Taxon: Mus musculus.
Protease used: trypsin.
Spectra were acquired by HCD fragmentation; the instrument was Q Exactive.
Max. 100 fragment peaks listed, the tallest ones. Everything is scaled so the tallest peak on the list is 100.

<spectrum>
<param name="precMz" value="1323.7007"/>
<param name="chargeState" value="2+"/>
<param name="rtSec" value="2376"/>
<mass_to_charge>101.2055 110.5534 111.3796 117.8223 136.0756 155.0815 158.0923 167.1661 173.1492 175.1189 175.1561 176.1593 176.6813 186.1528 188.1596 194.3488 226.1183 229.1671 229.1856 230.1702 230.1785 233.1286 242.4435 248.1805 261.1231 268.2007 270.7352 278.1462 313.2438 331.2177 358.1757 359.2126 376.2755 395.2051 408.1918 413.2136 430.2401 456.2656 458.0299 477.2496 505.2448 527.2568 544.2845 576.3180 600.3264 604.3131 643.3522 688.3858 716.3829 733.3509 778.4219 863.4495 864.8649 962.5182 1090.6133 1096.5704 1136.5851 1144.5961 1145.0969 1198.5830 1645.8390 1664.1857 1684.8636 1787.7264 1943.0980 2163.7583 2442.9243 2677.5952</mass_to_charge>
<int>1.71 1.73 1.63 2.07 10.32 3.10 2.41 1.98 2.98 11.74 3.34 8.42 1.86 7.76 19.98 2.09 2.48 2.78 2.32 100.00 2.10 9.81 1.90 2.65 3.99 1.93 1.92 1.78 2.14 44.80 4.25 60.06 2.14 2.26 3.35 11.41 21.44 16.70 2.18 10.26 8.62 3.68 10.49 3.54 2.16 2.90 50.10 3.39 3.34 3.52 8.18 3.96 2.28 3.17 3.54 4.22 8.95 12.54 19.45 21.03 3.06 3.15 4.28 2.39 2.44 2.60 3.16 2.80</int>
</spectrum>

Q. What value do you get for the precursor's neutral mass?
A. Applying (m/z − 1.00728) × 2 yields 2645.387 Da.

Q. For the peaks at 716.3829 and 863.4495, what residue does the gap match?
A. With a residue mass of 147.0684, phenylalanine (F) matches the gap of 147.0666.

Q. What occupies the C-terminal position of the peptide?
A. It is arginine (R).

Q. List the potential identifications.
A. (+229.16)-EPPYFVEK(+229.16)PQSQDVNPGTR
Match confidence: high, 99%

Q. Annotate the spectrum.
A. 136.0756 -> imm Y, 155.0815 -> internal PG, 158.0923 -> y1-17, 175.1189 -> y1, 226.1183 -> internal PQ, 230.1702 -> tag ion, 233.1286 -> internal PY-28, 261.1231 -> internal PY, 331.2177 -> a1, 358.1757 -> internal PPY, 359.2126 -> b1, 408.1918 -> internal PYF, 413.2136 -> y4-17, 430.2401 -> y4, 456.2656 -> b2, 505.2448 -> internal PPYF, 527.2568 -> y5-17, 544.2845 -> y5, 604.3131 -> internal PPYFV, 643.3522 -> y6, 688.3858 -> a4, 716.3829 -> b4, 733.3509 -> internal PPYFVE, 778.4219 -> y12^2, 863.4495 -> b5, 962.5182 -> b6, 1144.5961 -> y18^2, 1145.0969 -> y18^2 iso1, 1198.5830 -> y11

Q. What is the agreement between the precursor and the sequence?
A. Theoretical m/z 1323.7000; mass error +0.5 ppm.